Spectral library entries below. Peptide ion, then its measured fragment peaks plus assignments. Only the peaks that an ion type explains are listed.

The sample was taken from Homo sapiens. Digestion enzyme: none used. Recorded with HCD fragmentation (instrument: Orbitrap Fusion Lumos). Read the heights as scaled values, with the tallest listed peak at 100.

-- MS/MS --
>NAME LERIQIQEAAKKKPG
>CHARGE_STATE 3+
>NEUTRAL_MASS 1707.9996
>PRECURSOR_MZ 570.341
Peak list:
m/z: 173.092 y: 100 label: y2
m/z: 200.139 y: 13 label: internal-AK
m/z: 242.150 y: 10 label: internal-IQ
m/z: 257.197 y: 30 label: internal-KK
m/z: 301.187 y: 17 label: y3
m/z: 320.692 y: 24 label: b5++
m/z: 350.229 y: 27 label: y7++
m/z: 377.235 y: 9 label: b6++
m/z: 429.282 y: 12 label: y4
m/z: 441.264 y: 18 label: b7++
m/z: 456.329 y: 10 label: internal-AKKK
m/z: 470.268 y: 10 label: y9-NH3++
m/z: 505.785 y: 17 label: b8++
m/z: 541.305 y: 9 label: b9++
m/z: 557.378 y: 17 label: y5
m/z: 564.668 y: 55 label: parent-NH3+++
m/z: 628.417 y: 25 label: y6
m/z: 640.379 y: 66 label: b5
m/z: 699.453 y: 24 label: y7
m/z: 704.919 y: 25 label: b12++
m/z: 705.420 y: 26 label: b12++ M+1
m/z: 725.473 y: 13 label: a6
m/z: 753.465 y: 43 label: b6
m/z: 768.965 y: 60 label: b13++
m/z: 828.495 y: 29 label: y8
m/z: 881.523 y: 20 label: b7
m/z: 1010.564 y: 20 label: b8
m/z: 1152.641 y: 16 label: b10
Probability correct: 99%

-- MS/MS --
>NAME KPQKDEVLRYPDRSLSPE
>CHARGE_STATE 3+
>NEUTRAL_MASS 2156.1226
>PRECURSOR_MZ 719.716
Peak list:
m/z: 136.076 y: 6 label: imm(Y)
m/z: 226.119 y: 8 label: internal-PQ
m/z: 226.155 y: 11 label: b2
m/z: 245.113 y: 17 label: y2
m/z: 677.017 y: 43 label: y17+++
m/z: 688.364 y: 11 label: y6
m/z: 708.369 y: 5 label: b6-H2O
m/z: 713.712 y: 29 label: parent-H2O+++
m/z: 714.044 y: 55 label: parent-NH3+++
m/z: 716.383 y: 10 label: y12++
m/z: 735.393 y: 7 label: b12++
m/z: 780.905 y: 23 label: y13++
m/z: 838.418 y: 16 label: y14++
m/z: 900.439 y: 6 label: y8
m/z: 902.466 y: 35 label: y15++
m/z: 948.503 y: 8 label: b16-NH3++
m/z: 957.489 y: 7 label: y16-H2O++
m/z: 957.985 y: 15 label: y16-NH3++
m/z: 966.495 y: 30 label: y16++
m/z: 1006.510 y: 6 label: y17-NH3++
m/z: 1015.022 y: 100 label: y17++
m/z: 1063.508 y: 5 label: y9
Probability correct: 99%

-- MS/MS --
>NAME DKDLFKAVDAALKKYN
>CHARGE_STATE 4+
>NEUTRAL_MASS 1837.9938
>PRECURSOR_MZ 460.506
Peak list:
m/z: 120.081 y: 67 label: imm(F)
m/z: 133.061 y: 36 label: y1
m/z: 136.076 y: 29 label: imm(Y)
m/z: 143.118 y: 45 label: internal-AV-CO
m/z: 171.113 y: 21 label: internal-AV
m/z: 226.119 y: 37 label: b2-H2O
m/z: 244.129 y: 27 label: b2
m/z: 276.171 y: 17 label: internal-FK
m/z: 286.140 y: 25 label: internal-AVD
m/z: 296.124 y: 17 label: y2
m/z: 333.203 y: 25 label: y5++
m/z: 341.145 y: 23 label: b3-H2O
m/z: 359.156 y: 56 label: b3
m/z: 395.726 y: 18 label: y7-NH3++
m/z: 404.240 y: 71 label: y7++
m/z: 424.219 y: 44 label: y3
m/z: 456.250 y: 46 label: parent-NH3++++
m/z: 456.500 y: 52 label: parent-NH3++++ M+1
m/z: 472.239 y: 43 label: b4
m/z: 511.288 y: 40 label: y9++
m/z: 516.772 y: 44 label: b9++
m/z: 532.632 y: 28 label: y14+++
m/z: 535.287 y: 31 label: y4-NH3
m/z: 538.293 y: 35 label: y10-NH3++
m/z: 546.806 y: 100 label: y10++
m/z: 552.318 y: 70 label: y4
m/z: 591.314 y: 19 label: a5
m/z: 610.854 y: 41 label: y11++
m/z: 619.309 y: 31 label: b5
m/z: 648.372 y: 24 label: y5-NH3
m/z: 665.399 y: 48 label: y5
m/z: 736.436 y: 19 label: y6
m/z: 790.445 y: 17 label: y7-NH3
m/z: 922.501 y: 26 label: y8
Probability correct: 99%

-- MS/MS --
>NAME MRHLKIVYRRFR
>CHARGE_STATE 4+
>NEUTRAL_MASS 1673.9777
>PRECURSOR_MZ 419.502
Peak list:
m/z: 110.071 y: 24 label: imm(H)
m/z: 120.081 y: 12 label: imm(F)
m/z: 136.076 y: 22 label: imm(Y)
m/z: 157.108 y: 11 label: y1-H2O
m/z: 175.119 y: 16 label: y1
m/z: 213.107 y: 11 label: b3++
m/z: 271.122 y: 18 label: b2-NH3
m/z: 288.149 y: 31 label: b2
m/z: 333.697 y: 25 label: b5++
m/z: 414.999 y: 14 label: parent-H2O++++
m/z: 415.245 y: 71 label: parent-NH3++++
m/z: 415.496 y: 58 label: parent-NH3++++ M+1
m/z: 417.599 y: 19 label: y9+++
m/z: 425.207 y: 70 label: b3
m/z: 440.250 y: 21 label: y6-NH3++
m/z: 448.763 y: 32 label: y6++
m/z: 463.285 y: 11 label: y10+++
m/z: 496.793 y: 54 label: y7-NH3++
m/z: 505.306 y: 100 label: y7++
m/z: 510.297 y: 26 label: a4
m/z: 538.292 y: 30 label: b4
m/z: 560.841 y: 30 label: y8-NH3++
m/z: 569.354 y: 52 label: y8++
m/z: 625.894 y: 10 label: y9++
m/z: 666.387 y: 13 label: b5
Probability correct: 99%